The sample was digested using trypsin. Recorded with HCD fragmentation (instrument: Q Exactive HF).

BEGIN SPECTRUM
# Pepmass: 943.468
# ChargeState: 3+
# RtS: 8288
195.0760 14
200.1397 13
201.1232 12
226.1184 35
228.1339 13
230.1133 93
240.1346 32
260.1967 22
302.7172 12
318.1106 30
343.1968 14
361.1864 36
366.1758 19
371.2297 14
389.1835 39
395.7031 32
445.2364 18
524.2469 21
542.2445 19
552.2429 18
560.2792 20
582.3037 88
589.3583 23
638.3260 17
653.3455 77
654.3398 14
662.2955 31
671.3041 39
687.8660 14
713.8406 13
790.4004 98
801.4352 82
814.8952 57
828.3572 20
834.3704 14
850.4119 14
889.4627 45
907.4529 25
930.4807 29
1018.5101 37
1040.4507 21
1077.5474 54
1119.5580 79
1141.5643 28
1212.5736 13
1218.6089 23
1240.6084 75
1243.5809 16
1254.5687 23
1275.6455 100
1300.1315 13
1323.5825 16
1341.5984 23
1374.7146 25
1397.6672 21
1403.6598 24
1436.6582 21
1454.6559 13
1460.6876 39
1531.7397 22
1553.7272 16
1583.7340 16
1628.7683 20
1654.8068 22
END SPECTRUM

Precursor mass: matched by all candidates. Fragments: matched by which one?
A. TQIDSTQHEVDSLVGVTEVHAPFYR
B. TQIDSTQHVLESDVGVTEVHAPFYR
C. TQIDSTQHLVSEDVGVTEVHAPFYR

A, i.e. TQIDSTQHEVDSLVGVTEVHAPFYR. The b and y ion matches total 24 for A, 20 for B and 20 for C.

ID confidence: 99%
Fragment ions:
| m/z | ion |
|---|---|
| 201.1232 | internal SL |
| 230.1133 | b2 |
| 343.1968 | b3 |
| 366.1758 | internal HEV |
| 395.7031 | y6²⁺ |
| 445.2364 | y7²⁺ |
| 560.2792 | y9²⁺ |
| 582.3037 | y4 |
| 638.3260 | y11²⁺ |
| 653.3455 | y5 |
| 662.2955 | b12-H2O²⁺ |
| 671.3041 | b12²⁺ |
| 687.8660 | y12²⁺ |
| 790.4004 | y6 |
| 889.4627 | y7 |
| 1018.5101 | y8 |
| 1040.4507 | b9 |
| 1119.5580 | y9 |
| 1218.6089 | y10 |
| 1243.5809 | y22²⁺ |
| 1254.5687 | b11 |
| 1275.6455 | y11 |
| 1300.1315 | y23²⁺ |
| 1323.5825 | b12-H2O |
| 1341.5984 | b12 |
| 1374.7146 | y12 |
| 1436.6582 | b13-H2O |
| 1454.6559 | b13 |
| 1553.7272 | b14 |